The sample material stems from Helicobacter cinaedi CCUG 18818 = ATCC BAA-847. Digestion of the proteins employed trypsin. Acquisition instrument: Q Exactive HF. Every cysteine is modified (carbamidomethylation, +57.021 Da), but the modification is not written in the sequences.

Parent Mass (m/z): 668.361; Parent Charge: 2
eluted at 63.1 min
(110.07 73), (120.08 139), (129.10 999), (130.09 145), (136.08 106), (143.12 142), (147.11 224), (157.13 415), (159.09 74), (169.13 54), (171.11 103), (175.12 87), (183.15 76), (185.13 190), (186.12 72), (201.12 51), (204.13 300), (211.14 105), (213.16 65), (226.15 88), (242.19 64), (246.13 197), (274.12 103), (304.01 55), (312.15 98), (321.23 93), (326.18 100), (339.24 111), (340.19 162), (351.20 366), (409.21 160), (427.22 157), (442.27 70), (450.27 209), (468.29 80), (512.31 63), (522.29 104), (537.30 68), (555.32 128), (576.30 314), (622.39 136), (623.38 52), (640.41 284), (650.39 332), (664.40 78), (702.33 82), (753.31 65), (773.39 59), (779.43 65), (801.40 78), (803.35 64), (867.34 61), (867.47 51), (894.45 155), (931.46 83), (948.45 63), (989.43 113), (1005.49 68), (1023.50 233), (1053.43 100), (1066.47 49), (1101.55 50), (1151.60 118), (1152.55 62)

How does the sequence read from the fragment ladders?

Since the precursor at m/z 668.361 has charge 2+, its neutral mass is 1334.707 Da.

We read the y series from the C-terminus, starting from water plus a proton (19.018):
y1 147.11: +128.09 = K
y2 204.13: +57.02 = G
y3 351.20: +147.07 = F
y4 450.27: +99.07 = V
y6 664.40: +214.13 = a gap that may be L/I + T (this step gives no order)
y7 779.43: +115.03 = D
y8 894.45: +115.02 = a mass that would fit D
y9 1023.50: +129.05 = E
y10 1151.60: +128.10 = K
From the final y ion to the whole peptide (MH+): 184.11 = a gap that may be A + L/I (this step gives no order)

b-ion series, N-terminus onward, starting at 1.007 (a proton):
b2 185.13: +184.12 = a gap that may be A + L/I (this step gives no order)
b4 442.27: +257.14 = a gap that may be E + K, or R + T (this step gives no order)

So far the sequence reads {184.12}KE{115.02}D{214.13}VFGK, with masses in place of the unread parts.

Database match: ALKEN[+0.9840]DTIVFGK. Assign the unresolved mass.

AL weighs 184.121, for the gap of 184.12.
N[+0.9840] weighs 115.027, for the gap of 115.02.
TI weighs 214.132, for the gap of 214.13.
The peptide's calculated mass is 1334.708 Da.

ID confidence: 0.99
Fragment ions: immonium F 120.08, y1-H2O 129.10, y1-NH3 130.09, y1 147.11, a2 157.13, b2 185.13, y2-H2O 186.12, y2 204.13, y3 351.20, b4 442.27, y4 450.27, y10++ 576.30, y6 664.40, y7 779.43, y8 894.45, y9-H2O 1005.49, y9 1023.50, y10 1151.60